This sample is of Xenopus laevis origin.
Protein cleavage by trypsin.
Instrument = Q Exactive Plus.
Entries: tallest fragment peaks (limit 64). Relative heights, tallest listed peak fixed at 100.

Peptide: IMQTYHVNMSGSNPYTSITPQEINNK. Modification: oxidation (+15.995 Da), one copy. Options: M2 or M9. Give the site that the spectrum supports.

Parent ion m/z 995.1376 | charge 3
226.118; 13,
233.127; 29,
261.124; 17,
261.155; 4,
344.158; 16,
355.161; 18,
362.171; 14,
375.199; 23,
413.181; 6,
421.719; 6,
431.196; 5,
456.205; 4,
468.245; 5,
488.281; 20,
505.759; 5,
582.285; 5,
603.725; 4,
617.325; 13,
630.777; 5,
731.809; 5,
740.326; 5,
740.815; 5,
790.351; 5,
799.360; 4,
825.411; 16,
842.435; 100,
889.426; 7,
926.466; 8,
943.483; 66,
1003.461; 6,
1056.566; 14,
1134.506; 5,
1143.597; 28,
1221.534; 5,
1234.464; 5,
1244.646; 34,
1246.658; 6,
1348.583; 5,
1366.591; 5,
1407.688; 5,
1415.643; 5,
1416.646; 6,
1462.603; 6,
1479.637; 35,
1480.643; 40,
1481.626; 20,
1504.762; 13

For b2 at 261.124, b7 at 889.426 and b8 at 1003.461, M2 gives a match and placement on M9 gives none. The modification is located at M2, i.e. IM[Oxidation]QTYHVNMSGSNPYTSITPQEINNK.

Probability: 0.98
Assignments: 226.118 is int(PQ), 233.127 is a2, 261.124 is b2, 261.155 is y2, 344.158 is int(PYT-H2O), 355.161 is int(PQE), 362.171 is int(PYT), 375.199 is y3, 421.719 is y7^2, 456.205 is int(TPQE), 468.245 is int(PQEI), 488.281 is y4, 582.285 is int(PQEIN), 617.325 is y5, 630.777 is b11-H2O^2, 731.809 is b13-NH3^2, 740.326 is b13^2, 790.351 is b6, 825.411 is y7-NH3, 842.435 is y7, 889.426 is b7, 926.466 is y8-NH3, 943.483 is y8, 1003.461 is b8, 1056.566 is y9, 1134.506 is b9, 1143.597 is y10, 1221.534 is b10, 1244.646 is y11, 1415.643 is b13-CH4SO, 1416.646 is b13-CH4SO M+1, 1462.603 is b13-NH3, 1479.637 is b13, 1480.643 is b13 M+1, 1504.762 is y13